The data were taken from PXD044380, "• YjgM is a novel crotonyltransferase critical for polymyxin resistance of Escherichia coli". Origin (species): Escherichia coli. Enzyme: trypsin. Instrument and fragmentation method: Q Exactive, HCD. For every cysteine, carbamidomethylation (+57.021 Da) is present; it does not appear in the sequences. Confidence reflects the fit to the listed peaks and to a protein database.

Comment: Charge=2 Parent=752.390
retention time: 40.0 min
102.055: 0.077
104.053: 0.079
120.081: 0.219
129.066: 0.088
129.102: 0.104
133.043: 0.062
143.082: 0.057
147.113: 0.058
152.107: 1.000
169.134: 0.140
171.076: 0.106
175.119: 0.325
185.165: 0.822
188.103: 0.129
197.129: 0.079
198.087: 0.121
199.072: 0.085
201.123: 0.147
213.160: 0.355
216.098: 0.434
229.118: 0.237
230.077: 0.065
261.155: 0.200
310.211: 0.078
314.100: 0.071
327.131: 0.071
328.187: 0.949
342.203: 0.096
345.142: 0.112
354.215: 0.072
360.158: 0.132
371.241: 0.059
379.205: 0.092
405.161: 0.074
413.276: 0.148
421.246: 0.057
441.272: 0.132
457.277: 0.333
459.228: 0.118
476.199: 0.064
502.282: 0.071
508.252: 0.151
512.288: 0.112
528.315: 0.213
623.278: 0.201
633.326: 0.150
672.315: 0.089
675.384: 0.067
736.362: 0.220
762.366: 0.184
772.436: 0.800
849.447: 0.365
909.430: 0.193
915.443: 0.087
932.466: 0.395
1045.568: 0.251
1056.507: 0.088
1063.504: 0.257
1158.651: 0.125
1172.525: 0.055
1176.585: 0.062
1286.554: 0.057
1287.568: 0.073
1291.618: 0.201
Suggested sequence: VIDLMCPFAK(+68.03)GGK
Confidence: 0.99
Molecular formula: C68H110N16O18S2
Theoretical neutral mass: 1502.7625 Da
Bonds covered: 10 of 12
From protein: ATP synthase subunit beta (atpD, P0ABB6)
Order taken from the database: V1-I2
Ion assignments: y1+ 147.11, y3+ 261.16, y4+ 457.28, y5+ 528.32, y6+ 675.38, y7+ 772.44, y8+ 932.47, y9+ 1063.50, y10+ 1176.59, y11+ 1291.62, b2+ 213.16, b3+ 328.19, b4+ 441.27, y1-H2O+ 129.10, y8-NH3+ 915.44, a2+ 185.17, a4+ 413.28, internal ID-CO 201.12, internal ID 229.12, internal IDL 342.20, internal DLM 360.16, internal LMC 405.16, internal CPFA 476.20, internal PFAK(+68.03) 512.29, imm M 104.05, imm F 120.08, imm C(cam) 133.04